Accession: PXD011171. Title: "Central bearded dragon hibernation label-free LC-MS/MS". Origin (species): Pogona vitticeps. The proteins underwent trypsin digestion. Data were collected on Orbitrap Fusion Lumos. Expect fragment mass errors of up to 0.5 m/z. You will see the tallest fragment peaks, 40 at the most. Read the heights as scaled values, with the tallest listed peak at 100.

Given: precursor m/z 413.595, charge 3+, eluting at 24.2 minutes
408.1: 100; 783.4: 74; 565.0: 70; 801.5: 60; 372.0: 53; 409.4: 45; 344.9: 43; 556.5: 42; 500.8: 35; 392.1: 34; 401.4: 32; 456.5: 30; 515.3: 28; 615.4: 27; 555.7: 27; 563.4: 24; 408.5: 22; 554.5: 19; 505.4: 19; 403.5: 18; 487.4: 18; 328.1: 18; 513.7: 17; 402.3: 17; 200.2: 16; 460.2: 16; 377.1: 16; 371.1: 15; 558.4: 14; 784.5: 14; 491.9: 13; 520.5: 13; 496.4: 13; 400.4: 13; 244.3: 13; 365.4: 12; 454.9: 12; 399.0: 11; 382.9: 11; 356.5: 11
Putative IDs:
#1 KAKKPAGASKPR: confident
Modified residues: none
Chemical formula: C54H99N19O14
Monoisotopic mass: 1237.7619 Da
Explained intensity: 26%
Precursor neutral mass: 1237.763 Da
Residues the ladder does not order: P5-A6, S9-R12
Peak annotations: y4 487.4, y4²⁺ 244.3, y5 +A 558.4, y6 +G 615.4, y8 +PA 783.4, y8²⁺ 392.1, y9²⁺ +K 456.5, y10²⁺ +K 520.5, y11³⁺ +A 371.1, b2 +KA 200.2, b8²⁺ 377.1, y8 13C 784.5